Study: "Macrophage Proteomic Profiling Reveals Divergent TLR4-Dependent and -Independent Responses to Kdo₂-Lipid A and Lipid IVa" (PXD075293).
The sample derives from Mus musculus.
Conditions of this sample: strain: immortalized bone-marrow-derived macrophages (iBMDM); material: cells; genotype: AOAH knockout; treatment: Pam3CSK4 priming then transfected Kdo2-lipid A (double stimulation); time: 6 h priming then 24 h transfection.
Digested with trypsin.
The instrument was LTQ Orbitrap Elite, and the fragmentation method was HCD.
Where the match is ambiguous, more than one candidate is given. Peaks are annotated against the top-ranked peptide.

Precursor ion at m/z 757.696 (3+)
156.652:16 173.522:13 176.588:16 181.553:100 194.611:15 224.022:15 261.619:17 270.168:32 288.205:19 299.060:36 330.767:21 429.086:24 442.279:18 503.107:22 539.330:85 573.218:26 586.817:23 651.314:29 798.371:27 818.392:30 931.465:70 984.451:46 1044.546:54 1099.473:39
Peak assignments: y2 (288.205), b10^2 (586.817), y5 (651.314), y6 (798.371), b7 (818.392), b8 (931.465), y8 (984.451), b9 (1044.546), y9 (1099.473)
First choice: C(+57.02)SVIRDSLLQDGEFTM(+15.99)DLR
Confidence: probable, 90%
Next best: none in contention
Mods: carbamidomethylation on C1 and oxidation on M16
Elemental formula: C94H155N27O34S2
Share of listed intensity explained: 42%
Bonds covered: 8 of 18
Residues whose order the peaks leave open: C1-S7, G12-E13, T15-D17, L18-R19